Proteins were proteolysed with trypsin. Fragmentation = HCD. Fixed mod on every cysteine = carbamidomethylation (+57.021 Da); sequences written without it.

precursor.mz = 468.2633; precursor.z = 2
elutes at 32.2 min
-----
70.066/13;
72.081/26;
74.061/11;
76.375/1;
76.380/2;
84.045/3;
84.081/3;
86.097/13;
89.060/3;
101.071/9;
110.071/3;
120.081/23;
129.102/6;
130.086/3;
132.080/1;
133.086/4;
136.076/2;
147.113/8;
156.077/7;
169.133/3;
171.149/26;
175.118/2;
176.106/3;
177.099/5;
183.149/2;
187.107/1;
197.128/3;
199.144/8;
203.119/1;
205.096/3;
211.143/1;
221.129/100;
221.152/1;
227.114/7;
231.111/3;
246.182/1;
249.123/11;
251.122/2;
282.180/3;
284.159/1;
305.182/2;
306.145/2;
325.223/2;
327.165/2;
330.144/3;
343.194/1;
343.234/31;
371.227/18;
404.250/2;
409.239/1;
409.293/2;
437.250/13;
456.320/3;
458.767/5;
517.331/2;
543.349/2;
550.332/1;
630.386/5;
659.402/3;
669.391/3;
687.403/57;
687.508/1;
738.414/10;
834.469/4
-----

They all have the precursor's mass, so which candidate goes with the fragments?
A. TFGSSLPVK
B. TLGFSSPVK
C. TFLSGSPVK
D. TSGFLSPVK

Option A.

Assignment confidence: firm
Assigned peaks: 147.113 y1+ | 246.182 y2+ | 343.234 y3+ | 456.320 y4+ | 543.349 y5+ | 630.386 y6+ | 687.403 y7+ | 834.469 y8+ | 249.123 b2+ | 306.145 b3+ | 129.102 y1-H2O+ | 130.086 y1-NH3+ | 325.223 y3-H2O+ | 669.391 y7-H2O+ | 231.111 b2-H2O+ | 74.061 a1+ | 221.129 a2+ | 169.133 int(PV-CO) | 183.149 int(LP-CO) | 197.128 int(PV) | 205.096 int(FG) | 211.143 int(LP) | 70.066 immonium P | 72.081 immonium V | 84.081 immonium K-NH3 | 86.097 immonium L/I | 120.081 immonium F